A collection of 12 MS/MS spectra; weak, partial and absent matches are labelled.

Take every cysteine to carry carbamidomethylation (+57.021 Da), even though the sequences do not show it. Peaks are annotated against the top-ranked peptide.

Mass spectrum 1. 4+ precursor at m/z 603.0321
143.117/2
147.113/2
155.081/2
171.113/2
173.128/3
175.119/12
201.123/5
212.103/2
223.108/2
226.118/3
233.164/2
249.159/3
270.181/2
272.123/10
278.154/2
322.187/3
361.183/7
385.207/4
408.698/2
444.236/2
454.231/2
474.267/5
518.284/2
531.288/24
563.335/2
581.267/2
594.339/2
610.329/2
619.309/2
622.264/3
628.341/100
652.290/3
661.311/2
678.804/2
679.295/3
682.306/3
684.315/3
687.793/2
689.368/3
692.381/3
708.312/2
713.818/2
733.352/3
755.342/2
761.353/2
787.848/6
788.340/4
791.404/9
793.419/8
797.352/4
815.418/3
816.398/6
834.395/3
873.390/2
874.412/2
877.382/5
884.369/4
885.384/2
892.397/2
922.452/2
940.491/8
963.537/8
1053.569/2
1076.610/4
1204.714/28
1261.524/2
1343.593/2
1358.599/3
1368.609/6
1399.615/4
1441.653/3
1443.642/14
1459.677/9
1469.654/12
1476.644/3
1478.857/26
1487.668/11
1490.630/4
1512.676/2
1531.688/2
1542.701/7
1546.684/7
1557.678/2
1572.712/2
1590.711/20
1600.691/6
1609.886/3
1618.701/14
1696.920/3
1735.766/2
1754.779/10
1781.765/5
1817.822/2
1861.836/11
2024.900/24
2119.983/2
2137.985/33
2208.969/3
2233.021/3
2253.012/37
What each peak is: 175.119 = y1 +R, 361.183 = y3 +AD, 474.267 = y4 +I, 531.288 = y5 +G, 628.341 = y6 +P, 791.404 = y7 +Y, 922.452 = y8 +M, 1487.668 = b14, 1781.765 = b16 +MY, 2119.983 = b20, 610.329 = y6-H2O, 226.118 = b2-H2O, 1368.609 = b13-H2O, 1469.654 = b14-H2O, 1459.677 = a14, 454.231 = PGIAD internal
Possible sequences:
1. KDLY(ph)ANTVLSGGSTMYPGIADR (0.70)
2. KDLYANT(ph)VLSGGSTMYPGIADR (0.10)

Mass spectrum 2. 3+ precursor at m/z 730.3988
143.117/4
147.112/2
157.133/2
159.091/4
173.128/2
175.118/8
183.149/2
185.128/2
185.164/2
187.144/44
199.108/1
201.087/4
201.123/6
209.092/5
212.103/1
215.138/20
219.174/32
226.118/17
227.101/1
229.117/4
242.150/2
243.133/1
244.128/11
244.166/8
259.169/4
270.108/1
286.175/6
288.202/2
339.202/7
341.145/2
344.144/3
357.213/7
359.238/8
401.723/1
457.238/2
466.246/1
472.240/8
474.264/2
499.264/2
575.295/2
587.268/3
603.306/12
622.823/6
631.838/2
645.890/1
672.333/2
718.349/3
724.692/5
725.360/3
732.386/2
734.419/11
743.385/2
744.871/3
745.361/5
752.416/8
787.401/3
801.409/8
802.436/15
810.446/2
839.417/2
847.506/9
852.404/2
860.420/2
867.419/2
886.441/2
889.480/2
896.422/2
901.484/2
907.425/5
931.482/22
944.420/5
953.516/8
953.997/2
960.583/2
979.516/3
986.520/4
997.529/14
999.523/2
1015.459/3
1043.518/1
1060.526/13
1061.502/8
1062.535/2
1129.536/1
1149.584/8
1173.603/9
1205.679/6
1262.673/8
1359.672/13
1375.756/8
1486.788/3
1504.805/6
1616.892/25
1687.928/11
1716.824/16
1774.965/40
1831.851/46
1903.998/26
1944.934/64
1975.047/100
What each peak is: 147.112 = y1 +K, 244.166 = y2 +P, 672.333 = y7, 986.520 = y10 +TAK(me), 1149.584 = y11 +Y, 575.295 = y11^2, 1262.673 = y12 +L, 631.838 = y12^2, 752.416 = y14^2 +QL, 1616.892 = y15 +L, 1687.928 = y16 +A, 1903.998 = y18 +ES, 1975.047 = y19 +A, 215.138 = b2 +TL, 286.175 = b3 +A, 1375.756 = b13, 1774.965 = b17, 1486.788 = y14-NH3, 979.516 = y19-NH3^2, 187.144 = a2
Possible sequences:
1. TLAESALQLLYTAK(me)EAGGNPK (0.85)

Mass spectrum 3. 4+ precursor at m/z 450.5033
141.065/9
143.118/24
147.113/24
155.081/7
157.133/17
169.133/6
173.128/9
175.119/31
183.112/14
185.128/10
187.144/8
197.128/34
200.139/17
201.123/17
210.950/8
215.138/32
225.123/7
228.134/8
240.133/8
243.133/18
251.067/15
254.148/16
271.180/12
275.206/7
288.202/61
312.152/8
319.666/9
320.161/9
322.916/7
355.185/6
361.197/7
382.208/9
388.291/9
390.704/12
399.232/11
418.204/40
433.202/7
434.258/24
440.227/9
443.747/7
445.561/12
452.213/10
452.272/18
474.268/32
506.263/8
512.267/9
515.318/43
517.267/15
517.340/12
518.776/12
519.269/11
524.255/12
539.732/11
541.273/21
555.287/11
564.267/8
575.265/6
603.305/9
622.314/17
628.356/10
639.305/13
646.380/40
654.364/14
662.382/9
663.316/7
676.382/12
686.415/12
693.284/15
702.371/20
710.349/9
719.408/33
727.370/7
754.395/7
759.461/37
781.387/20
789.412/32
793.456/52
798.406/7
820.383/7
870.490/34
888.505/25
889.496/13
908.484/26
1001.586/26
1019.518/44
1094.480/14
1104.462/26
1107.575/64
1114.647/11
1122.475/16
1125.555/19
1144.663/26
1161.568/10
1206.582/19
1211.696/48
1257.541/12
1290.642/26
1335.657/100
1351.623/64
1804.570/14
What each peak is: 147.113 = y1 +K, 275.206 = y2 +K, 388.291 = y3 +L, 517.340 = y4 +E, 646.380 = y5 +E, 759.461 = y6 +L, 888.505 = y7 +E, 1001.586 = y8 +L, 271.180 = b2 +QK(me), 399.232 = b3 +Q, 727.370 = b6 +QEA, 798.406 = b7 +A, 628.356 = y5-H2O, 870.490 = y7-H2O, 254.148 = b2-NH3, 382.208 = b3-NH3, 639.305 = b5-NH3, 319.666 = b5-H2O^2, 320.161 = b5-NH3^2, 710.349 = b6-NH3, 355.185 = b6-H2O^2, 781.387 = b7-NH3, 390.704 = b7-H2O^2, 512.267 = b9-NH3^2, 754.395 = b13-NH3^2
Possible sequences:
1. QK(me)QQEAALELEELKK (0.85)

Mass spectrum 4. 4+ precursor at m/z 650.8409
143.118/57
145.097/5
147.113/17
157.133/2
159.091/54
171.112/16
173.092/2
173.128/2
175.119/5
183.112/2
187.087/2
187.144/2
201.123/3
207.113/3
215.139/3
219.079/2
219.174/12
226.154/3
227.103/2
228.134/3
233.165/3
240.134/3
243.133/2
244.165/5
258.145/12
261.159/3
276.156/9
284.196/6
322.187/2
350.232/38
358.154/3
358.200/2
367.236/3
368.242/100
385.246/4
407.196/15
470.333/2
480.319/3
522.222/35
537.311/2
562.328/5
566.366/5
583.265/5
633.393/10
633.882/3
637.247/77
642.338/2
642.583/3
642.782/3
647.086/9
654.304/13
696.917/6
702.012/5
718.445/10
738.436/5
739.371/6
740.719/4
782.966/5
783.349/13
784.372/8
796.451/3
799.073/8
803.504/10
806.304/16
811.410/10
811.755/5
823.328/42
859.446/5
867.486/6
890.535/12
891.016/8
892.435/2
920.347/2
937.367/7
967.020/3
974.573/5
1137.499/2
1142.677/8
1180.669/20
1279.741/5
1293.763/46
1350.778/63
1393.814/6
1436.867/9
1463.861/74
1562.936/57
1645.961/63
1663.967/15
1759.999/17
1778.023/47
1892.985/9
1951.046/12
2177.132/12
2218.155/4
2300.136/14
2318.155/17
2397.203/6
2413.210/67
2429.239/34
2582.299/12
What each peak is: 147.113 = y1 +K, 276.156 = y2 +E, 407.196 = y3 +M, 522.222 = y4 +D, 637.247 = y5 +D, 823.328 = y6 +W, 937.367 = y7 +N, 1137.499 = y9 +VT, 654.304 = y11^2 +GI, 739.371 = y18^3, 171.112 = b2 +GI, 284.196 = b3 +L, 385.246 = b4 +T, 803.504 = b7 +LK(me)Y, 1293.763 = b11, 1350.778 = b12 +G, 1463.861 = b13 +I, 1562.936 = b14 +V, 1663.967 = b15 +T, 1778.023 = b16 +N, 258.145 = y2-H2O, 806.304 = y6-NH3, 920.347 = y7-NH3, 2300.136 = y19-NH3, 2413.210 = y20-NH3, 367.236 = b4-H2O, 480.319 = b5-H2O, 1645.961 = b15-H2O, 1759.999 = b16-H2O, 2177.132 = b19-NH3, 143.118 = a2, 173.128 = VT-CO internal, 183.112 = VT-H2O internal, 187.144 = LT-CO internal, 201.123 = VT internal, 215.139 = LT internal, 470.333 = LTLK(me) internal, 159.091 = Imm-W
Possible sequences:
1. GILTLK(me)YPIE(me)HGIVTNWDDMEK (0.85)

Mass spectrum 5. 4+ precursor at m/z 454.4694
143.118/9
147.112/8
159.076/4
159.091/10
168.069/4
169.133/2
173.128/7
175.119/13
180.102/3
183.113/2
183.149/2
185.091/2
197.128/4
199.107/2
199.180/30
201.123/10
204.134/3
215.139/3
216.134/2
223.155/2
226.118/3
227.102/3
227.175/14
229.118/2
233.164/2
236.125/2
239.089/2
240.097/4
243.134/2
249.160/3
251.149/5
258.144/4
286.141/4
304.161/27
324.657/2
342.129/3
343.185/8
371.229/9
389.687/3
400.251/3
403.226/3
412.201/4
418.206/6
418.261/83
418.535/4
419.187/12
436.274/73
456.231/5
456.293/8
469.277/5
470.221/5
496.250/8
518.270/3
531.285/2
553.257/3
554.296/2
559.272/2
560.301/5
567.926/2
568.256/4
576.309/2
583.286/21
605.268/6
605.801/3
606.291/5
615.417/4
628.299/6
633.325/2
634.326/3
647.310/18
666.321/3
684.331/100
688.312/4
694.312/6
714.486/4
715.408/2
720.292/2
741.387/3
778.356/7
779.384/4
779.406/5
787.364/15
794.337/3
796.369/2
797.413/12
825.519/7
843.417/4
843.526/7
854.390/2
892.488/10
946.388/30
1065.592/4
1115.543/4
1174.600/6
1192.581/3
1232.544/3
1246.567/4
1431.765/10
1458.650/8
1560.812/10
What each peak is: nothing assigned
Possible sequences: no confident match

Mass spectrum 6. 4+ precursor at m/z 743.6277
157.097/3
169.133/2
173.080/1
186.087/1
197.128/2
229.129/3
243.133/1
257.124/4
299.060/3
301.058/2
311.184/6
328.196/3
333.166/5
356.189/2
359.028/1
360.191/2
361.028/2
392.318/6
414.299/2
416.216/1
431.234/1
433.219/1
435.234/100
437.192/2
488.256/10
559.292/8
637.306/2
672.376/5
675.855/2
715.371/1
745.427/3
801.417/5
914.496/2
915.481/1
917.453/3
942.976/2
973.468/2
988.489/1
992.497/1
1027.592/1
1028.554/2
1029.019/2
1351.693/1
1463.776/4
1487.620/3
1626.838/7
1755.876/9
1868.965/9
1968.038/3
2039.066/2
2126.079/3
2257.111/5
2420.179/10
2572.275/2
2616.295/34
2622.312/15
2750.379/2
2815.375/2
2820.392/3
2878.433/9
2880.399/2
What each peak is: 431.234 = y4, 488.256 = y5 +G, 559.292 = y6 +A, 672.376 = y7 +L, 801.417 = y8 +E, 914.496 = y9 +L, 1027.592 = y10 +I, 942.976 = y17^2, 992.497 = y18^2 +V, 2126.079 = y20 +AA, 2257.111 = y21 +M, 2420.179 = y22 +Y, 2616.295 = y24 +PV, 2815.375 = y27 +AGA, 157.097 = b2 +VG, 356.189 = b5 +AGA, 715.371 = b8 +PVY, 917.453 = b10 +MA, 988.489 = b11 +A, 229.129 = y2-NH3, 435.234 = b6-H2O, 328.196 = a5, 169.133 = PV-CO internal, 186.087 = NA internal, 197.128 = PV internal, 243.133 = LE internal, 257.124 = NAA internal, 360.191 = PVY internal
Possible sequences:
1. VGAGAPVYMAAVLEYLTAEILELAGNAAR with a calcium ion in place of two protons (+37.947 Da) (unlocalised) (0.90)

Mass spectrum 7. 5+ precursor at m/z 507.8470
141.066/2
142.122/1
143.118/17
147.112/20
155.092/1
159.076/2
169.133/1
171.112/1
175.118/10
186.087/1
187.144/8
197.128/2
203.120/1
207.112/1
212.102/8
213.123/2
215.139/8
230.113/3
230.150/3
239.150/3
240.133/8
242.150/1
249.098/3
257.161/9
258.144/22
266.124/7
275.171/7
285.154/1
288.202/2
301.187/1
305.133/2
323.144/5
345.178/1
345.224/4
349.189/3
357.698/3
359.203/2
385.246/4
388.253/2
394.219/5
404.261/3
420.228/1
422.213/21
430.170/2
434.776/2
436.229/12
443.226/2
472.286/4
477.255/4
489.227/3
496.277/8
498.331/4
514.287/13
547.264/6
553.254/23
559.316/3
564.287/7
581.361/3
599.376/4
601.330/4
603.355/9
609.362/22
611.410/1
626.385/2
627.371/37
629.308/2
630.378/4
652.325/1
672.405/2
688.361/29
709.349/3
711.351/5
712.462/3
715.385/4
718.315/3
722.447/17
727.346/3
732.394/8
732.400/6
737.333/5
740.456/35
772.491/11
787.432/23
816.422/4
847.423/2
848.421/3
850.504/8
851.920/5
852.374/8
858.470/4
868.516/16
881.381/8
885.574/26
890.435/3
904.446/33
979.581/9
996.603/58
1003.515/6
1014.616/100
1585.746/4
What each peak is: 175.118 = y1 +R, 404.261 = y3 +SK(me), 603.355 = y5 +AQ, 732.400 = y6 +E, 847.423 = y7 +D, 904.446 = y8 +G, 1003.515 = y9 +V, 848.421 = y15^2, 266.124 = b2 +HQ, 323.144 = b3 +G, 422.213 = b4 +V, 553.254 = b5 +M, 652.325 = b6 +V, 709.349 = b7 +G, 357.698 = y6-H2O^2, 249.098 = b2-NH3, 305.133 = b3-H2O, 394.219 = a4
Possible sequences:
1. HQGVMVGMGQK(me)DSYVGDEAQSK(me)R (0.70)
2. HQGVMVGMGQKD(me)SYVGDEAQSK(me)R (0.15)

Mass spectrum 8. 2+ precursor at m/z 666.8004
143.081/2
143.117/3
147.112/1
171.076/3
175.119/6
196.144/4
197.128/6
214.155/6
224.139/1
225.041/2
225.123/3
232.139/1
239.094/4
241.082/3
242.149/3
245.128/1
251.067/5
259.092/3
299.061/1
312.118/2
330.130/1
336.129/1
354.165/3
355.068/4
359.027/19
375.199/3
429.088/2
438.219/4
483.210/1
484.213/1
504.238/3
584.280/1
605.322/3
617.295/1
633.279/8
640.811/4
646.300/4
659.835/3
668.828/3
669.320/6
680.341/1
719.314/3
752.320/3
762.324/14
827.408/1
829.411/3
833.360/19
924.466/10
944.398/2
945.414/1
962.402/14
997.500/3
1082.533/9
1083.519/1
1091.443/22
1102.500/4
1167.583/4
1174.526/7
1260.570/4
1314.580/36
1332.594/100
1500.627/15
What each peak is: 175.119 = y1 +R, 375.199 = y3 +AT(fo), 504.238 = y4 +E, 633.279 = y5 +E, 762.324 = y6 +E, 833.360 = y7 +A, 962.402 = y8 +E, 1091.443 = y9 +E, 242.149 = b2 +QL, 944.398 = y8-H2O, 224.139 = b2-H2O, 225.123 = b2-NH3, 354.165 = b3-NH3, 483.210 = b4-NH3, 214.155 = a2, 1332.594 = p, 312.118 = EEA-H2O internal, 330.130 = EEA internal
Possible sequences:
1. QLEEAEEEAT(fo)R (0.90)

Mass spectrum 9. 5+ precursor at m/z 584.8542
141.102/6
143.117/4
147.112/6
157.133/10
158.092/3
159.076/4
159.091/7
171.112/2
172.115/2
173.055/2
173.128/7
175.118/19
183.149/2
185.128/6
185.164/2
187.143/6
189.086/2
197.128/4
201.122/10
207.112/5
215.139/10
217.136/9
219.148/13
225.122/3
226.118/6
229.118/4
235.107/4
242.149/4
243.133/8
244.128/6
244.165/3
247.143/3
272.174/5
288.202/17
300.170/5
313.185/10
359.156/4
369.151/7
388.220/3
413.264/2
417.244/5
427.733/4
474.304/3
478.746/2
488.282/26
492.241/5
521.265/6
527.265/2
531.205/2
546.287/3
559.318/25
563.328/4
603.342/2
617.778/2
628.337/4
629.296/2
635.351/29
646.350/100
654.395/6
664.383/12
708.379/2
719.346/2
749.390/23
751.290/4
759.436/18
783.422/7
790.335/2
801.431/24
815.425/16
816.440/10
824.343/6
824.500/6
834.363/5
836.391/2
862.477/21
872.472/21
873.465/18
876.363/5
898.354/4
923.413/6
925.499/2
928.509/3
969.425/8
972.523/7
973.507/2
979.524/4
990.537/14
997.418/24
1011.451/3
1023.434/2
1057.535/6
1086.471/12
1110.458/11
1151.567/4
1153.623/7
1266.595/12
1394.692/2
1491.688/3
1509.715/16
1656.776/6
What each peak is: 175.118 = y1 +R, 492.241 = y4 +ETS, 629.296 = y5 +H, 876.363 = y7 +SC, 1023.434 = y8 +F, 1110.458 = y9 +S, 527.265 = b5, 824.343 = b7 +HC, 923.413 = b8 +V, 1086.471 = b9 +Y, 158.092 = y1-NH3
Possible sequences:
1. SRPAN(deam)HCVYFYGDEISFSCHETSR (0.40)

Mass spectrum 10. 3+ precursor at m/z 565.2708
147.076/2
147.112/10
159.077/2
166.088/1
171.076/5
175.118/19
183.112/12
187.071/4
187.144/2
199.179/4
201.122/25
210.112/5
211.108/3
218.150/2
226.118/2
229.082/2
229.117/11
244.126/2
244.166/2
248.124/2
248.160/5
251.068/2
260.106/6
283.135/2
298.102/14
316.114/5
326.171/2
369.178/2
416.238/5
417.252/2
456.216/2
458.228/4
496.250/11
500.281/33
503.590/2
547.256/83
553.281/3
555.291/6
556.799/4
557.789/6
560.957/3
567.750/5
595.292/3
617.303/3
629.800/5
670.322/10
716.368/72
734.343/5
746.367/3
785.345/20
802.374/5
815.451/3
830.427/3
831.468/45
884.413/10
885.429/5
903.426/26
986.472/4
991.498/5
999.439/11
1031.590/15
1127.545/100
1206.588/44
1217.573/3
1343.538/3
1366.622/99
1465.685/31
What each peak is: 175.118 = y1 +R, 831.468 = y8, 416.238 = y8^2, 991.498 = y9 +C, 496.250 = y9^2, 1206.588 = y11 +TN, 1366.622 = y12 +C, 1465.685 = y13 +V, 229.117 = b2 +EV, 211.108 = b2-H2O, 201.122 = a2
Possible sequences:
1. EVVCTNCPTGTTGK(me)R (0.80)

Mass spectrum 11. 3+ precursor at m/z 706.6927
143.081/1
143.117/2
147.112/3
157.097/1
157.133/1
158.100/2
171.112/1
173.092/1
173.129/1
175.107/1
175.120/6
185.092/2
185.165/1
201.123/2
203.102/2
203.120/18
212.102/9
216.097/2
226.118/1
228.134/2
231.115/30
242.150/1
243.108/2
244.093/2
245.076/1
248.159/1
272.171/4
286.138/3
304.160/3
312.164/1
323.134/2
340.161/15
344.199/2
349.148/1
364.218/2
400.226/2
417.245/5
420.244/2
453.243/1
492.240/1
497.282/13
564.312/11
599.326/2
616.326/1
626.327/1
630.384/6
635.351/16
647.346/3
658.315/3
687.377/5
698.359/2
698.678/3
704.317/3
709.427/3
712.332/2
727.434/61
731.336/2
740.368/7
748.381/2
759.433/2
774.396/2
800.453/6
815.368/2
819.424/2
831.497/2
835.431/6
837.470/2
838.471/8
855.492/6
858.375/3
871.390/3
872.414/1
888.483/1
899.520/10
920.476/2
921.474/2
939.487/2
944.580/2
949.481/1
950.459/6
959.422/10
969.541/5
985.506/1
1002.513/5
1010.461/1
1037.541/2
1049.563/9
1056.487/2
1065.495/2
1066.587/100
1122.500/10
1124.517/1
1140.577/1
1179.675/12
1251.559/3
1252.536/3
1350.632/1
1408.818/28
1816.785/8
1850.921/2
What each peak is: nothing assigned
Possible sequences: unknown

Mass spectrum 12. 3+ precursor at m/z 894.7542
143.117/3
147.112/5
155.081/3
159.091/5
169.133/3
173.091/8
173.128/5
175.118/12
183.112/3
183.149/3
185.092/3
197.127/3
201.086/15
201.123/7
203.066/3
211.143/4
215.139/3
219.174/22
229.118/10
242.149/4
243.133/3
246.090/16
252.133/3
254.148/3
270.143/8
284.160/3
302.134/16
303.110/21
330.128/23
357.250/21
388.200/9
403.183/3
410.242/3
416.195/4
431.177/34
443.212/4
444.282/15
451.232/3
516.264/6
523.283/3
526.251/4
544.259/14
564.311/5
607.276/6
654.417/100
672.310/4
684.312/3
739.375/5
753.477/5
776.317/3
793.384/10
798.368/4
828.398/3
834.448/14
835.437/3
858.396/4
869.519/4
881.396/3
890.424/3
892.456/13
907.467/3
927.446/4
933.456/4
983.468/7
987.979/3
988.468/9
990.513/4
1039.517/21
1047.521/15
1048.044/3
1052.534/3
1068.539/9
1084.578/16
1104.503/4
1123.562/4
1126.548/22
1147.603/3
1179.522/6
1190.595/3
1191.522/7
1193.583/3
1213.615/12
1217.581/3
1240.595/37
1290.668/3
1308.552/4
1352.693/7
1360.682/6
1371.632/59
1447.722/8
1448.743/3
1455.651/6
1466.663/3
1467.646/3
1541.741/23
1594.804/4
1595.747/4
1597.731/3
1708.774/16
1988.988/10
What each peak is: 175.118 = y1 +R, 451.232 = y3 +FE, 564.311 = y4 +I, 793.384 = y6 +ND, 892.456 = y7 +V, 1039.517 = y8 +F, 1126.548 = y9 +S, 1240.595 = y10 +N, 1371.632 = y11 +M, 1541.741 = y13 +GI, 987.979 = y17^2, 416.195 = GIMN internal
Possible sequences:
1. HPDTGISSKAM(ox)GIMNSFVNDIFER (0.85)
Specificity: one end was not made by the enzyme

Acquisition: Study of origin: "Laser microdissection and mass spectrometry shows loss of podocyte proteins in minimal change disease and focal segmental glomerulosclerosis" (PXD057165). The biological source of the sample is Homo sapiens. Protease for the digest: trypsin. The data come from Q Exactive.